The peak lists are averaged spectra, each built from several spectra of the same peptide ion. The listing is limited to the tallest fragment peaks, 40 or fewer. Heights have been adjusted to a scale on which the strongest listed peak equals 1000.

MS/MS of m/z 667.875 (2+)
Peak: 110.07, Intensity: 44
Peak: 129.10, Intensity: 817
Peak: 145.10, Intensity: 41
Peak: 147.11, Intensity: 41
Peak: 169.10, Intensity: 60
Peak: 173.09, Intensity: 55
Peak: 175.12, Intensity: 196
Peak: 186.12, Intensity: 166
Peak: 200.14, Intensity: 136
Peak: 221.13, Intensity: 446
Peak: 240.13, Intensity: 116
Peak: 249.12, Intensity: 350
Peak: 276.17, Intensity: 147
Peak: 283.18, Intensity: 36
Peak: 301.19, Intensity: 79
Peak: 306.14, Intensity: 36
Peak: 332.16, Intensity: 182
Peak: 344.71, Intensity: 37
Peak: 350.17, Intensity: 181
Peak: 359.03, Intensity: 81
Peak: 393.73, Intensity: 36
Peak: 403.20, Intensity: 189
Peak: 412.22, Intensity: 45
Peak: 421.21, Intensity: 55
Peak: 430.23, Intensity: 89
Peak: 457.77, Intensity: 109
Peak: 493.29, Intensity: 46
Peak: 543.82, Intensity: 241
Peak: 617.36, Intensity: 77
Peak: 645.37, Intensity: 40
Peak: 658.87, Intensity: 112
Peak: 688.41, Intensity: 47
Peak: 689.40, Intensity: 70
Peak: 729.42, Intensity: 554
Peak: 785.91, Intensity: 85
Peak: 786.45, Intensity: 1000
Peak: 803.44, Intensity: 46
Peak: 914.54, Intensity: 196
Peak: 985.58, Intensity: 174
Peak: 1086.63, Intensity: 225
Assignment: TFTAKPETVK(cam)R - possible, 60%; alternatively TFTAKPE(cam)TVKR - unlikely, 35%; alternatively TFTAK(cam)PETVKR - unlikely, 5%
Positional isomers that this scan does not fully resolve.
Peak identities, taking the likeliest candidate: {"145.10": "int. TA-CO", "173.09": "int. TA", "175.12": "y1", "200.14": "int. AK", "221.13": "a2", "249.12": "b2", "283.18": "int. TAK-H2O", "301.19": "int. TAK", "332.16": "b3-H2O", "350.17": "b3", "393.73": "y6++", "403.20": "b4-H2O", "421.21": "b4", "457.77": "y7++", "493.29": "y8++", "543.82": "y9++", "658.87": "p-H2O++", "689.40": "y5", "786.45": "y6", "914.54": "y7", "985.58": "y8", "1086.63": "y9"}

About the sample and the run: The sample was obtained from Escherichia coli. Method used for fragmentation: HCD.